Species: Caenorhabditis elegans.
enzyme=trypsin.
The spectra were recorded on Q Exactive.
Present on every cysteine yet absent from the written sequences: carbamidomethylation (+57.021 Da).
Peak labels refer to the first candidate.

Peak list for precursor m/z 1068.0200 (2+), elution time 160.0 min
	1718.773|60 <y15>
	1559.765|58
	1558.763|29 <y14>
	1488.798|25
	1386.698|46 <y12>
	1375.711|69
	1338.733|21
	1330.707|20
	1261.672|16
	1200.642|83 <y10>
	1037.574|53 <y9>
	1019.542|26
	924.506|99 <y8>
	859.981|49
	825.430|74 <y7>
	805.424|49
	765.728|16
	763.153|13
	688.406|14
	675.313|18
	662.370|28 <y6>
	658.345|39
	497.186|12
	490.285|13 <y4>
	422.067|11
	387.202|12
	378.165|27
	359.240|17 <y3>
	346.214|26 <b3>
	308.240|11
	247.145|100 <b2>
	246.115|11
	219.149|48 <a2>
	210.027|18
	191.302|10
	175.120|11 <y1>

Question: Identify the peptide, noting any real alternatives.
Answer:
- FVVACGDGEYIVYTAMALR 0.99

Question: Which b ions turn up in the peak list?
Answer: b2 and b3.

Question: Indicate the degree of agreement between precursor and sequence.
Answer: theoretical_mz=1068.0186; error=+1.3 ppm.

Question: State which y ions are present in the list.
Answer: y1, y3, y4, y6, y7, y8, y9, y10, y12, y14 and y15.

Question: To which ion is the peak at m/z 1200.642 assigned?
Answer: mz=1200.642; ion=y10; description=the last 10 residues (YIVYTAMALR), charge 1+